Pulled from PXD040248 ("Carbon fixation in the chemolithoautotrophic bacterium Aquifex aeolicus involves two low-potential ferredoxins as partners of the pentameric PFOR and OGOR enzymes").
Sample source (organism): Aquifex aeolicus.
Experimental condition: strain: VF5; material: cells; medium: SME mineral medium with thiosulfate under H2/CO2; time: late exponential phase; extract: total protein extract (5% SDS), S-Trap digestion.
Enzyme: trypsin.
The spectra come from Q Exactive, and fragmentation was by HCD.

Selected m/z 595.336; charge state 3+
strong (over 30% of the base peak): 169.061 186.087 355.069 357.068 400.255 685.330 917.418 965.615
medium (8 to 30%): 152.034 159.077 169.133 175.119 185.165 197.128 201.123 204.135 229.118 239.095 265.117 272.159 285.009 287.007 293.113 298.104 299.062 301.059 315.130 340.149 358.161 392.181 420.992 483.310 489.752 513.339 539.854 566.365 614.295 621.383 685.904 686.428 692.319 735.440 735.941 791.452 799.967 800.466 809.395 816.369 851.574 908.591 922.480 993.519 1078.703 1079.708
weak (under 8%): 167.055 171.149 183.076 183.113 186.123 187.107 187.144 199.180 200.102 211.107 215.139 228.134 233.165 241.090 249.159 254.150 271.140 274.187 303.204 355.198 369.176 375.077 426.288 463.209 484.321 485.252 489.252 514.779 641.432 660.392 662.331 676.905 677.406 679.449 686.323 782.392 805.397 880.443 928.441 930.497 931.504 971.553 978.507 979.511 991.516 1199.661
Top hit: GQEVEYLGGPIKIPVGK
Confidence: 99%
Not ruled out: none close
Molecular formula: C82H134N20O24
Matched intensity: 38%
Bonds covered: 13 of 16
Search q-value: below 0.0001
Neutral mass: 1782.986 Da
Order taken from the database: G1-Q2, P10-I11, G16-K17
Fragment matches: 186.087 -> b2, 400.255 -> y4, 169.061 -> b2-NH3, 965.615 -> y10, 204.135 -> y2, 621.383 -> y12++, 315.130 -> b3, 685.904 -> y13++, 539.854 -> y11++, 298.104 -> b3-NH3, 800.466 -> y15++ isotope, 483.310 -> y10++, 735.941 -> y14++ isotope, 735.440 -> y14++, 799.967 -> y15++, 851.574 -> y8, 392.181 -> int VEY, 1079.708 -> y11 isotope, 358.161 -> int EVE, 340.149 -> int EVE-H2O, 1078.703 -> y11, 791.452 -> y15-NH3++, 908.591 -> y9, 513.339 -> y5, 641.432 -> y6, 426.288 -> y8++, 677.406 -> y13-H2O++ isotope, 186.123 -> y2-H2O, 676.905 -> y13-H2O++, 254.150 -> int PVG, 228.134 -> int LGG, 303.204 -> y3, 187.107 -> y2-NH3